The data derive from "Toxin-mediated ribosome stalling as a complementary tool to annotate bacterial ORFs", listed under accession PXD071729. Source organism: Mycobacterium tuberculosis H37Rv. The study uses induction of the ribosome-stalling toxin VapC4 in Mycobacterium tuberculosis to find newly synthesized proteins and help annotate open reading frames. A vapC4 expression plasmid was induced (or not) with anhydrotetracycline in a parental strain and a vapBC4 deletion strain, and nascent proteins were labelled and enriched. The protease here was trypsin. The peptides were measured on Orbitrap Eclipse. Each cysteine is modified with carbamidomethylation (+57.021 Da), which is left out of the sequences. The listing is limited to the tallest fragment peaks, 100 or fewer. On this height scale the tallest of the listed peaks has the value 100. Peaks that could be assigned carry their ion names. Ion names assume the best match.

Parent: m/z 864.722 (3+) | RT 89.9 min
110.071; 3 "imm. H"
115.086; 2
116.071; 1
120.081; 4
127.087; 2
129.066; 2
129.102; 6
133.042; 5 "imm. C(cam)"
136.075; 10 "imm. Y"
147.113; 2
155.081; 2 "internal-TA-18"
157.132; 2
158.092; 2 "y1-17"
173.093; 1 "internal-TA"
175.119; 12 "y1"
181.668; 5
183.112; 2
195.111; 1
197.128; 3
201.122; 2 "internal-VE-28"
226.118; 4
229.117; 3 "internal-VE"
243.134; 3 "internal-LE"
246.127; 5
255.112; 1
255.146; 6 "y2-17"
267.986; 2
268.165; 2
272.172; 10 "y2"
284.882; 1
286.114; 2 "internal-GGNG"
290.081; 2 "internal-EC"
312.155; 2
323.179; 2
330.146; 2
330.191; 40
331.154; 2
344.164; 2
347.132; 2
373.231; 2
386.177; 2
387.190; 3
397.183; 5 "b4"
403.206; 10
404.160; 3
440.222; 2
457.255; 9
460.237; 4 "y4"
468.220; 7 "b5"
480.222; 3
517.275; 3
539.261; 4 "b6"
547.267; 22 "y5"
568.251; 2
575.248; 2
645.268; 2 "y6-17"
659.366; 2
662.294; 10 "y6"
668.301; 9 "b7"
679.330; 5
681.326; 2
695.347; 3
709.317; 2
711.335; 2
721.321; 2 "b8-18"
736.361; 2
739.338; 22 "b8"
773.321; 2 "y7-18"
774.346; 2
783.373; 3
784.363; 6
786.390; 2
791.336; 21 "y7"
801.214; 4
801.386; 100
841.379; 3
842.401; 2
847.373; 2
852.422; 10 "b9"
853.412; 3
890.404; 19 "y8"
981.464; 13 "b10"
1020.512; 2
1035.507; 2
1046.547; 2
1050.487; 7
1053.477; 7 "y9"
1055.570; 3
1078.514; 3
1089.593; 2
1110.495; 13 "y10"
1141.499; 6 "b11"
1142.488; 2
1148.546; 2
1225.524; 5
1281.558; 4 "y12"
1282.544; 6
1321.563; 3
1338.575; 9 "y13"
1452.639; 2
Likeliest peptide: STAHAAEALECLGGNGYVEDSGMPR (prob. 99%)
Mods: only the fixed ones; Chemical formula: C106H166N32O40S2; Order not fixed by the main ion series: S1-H4, G14-N15, G22-M23